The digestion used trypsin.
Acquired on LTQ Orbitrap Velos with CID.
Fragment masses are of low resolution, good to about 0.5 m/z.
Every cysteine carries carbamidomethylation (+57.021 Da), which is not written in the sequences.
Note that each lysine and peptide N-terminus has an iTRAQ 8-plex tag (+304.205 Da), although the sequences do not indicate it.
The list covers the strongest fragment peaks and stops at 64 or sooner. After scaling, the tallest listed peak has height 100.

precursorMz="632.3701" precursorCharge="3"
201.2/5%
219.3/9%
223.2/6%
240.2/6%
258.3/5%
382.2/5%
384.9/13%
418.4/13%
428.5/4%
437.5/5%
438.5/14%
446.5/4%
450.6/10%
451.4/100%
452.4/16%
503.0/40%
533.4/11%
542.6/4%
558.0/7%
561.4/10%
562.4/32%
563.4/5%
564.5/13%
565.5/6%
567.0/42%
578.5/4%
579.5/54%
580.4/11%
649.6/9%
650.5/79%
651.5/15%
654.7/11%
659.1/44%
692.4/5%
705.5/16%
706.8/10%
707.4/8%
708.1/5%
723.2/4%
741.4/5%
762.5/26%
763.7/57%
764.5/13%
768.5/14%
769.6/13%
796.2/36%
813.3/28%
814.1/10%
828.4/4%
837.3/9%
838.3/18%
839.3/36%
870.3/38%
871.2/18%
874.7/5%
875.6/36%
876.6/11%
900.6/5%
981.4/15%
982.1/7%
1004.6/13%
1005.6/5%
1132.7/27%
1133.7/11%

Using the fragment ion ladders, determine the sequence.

From precursor m/z 632.3701 and charge 3+, the neutral mass comes to 1894.088 Da.

y series | from C-terminus | start H2O + H+ (19.018):
y1 451.4: +432.4 = K(+304.21)
y2 579.5: +128.1 = Q
y3 650.5: +71.0 = A
y4 763.7: +113.2 = L/I
Difference between MH+ and the last y ion: 1131.4 = an unassigned stretch

With a proton (1.007) as the starting point, the b ladder from the N-terminus reads:
b1 418.4: +417.4 = L/I with the terminal +304.21
b2 533.4: +115.0 = D
b4 705.5: +172.1 = tentatively A + T, or D + G, order unknown
b5 762.5: +57.0 = G
b6 875.6: +113.1 = L/I
b7 1004.6: +129.0 = E
b8 1132.7: +128.1 = Q

What the steps support is LD{172.1}GLEQLAQK; they leave the rest open. Mass does not tell L from I, so L stands for either.

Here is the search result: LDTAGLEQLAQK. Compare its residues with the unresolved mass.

172.1 = TA (calculated 172.085)
Whole peptide: calculated 1894.099 Da, measured 1894.088.

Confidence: confident
Annotation: y_1+ (451.4) | y_2+ (579.5) | y_3+ (650.5) | y_4+ (763.7) | y_5++ (446.5) | b_1+ (418.4) | b_2+ (533.4) | b_4+ (705.5) | b_5+ (762.5) | b_6+ (875.6) | b_6++ (438.5) | b_7+ (1004.6) | b_7++ (503.0) | b_8+ (1132.7) | b_8++ (567.0) | b_10++ (659.1) | b_11++ (723.2) | y_2-H2O+ (561.4) | y_2-NH3+ (562.4) | y_5-NH3+ (874.7) | b_8-H2O++ (558.0) | y_1+ M+1 (452.4) | y_2-NH3+ M+1 (563.4) | y_2+ M+1 (580.4) | y_3+ M+1 (651.5) | y_4+ M+1 (764.5) | b_6+ M+1 (876.6) | b_7+ M+1 (1005.6)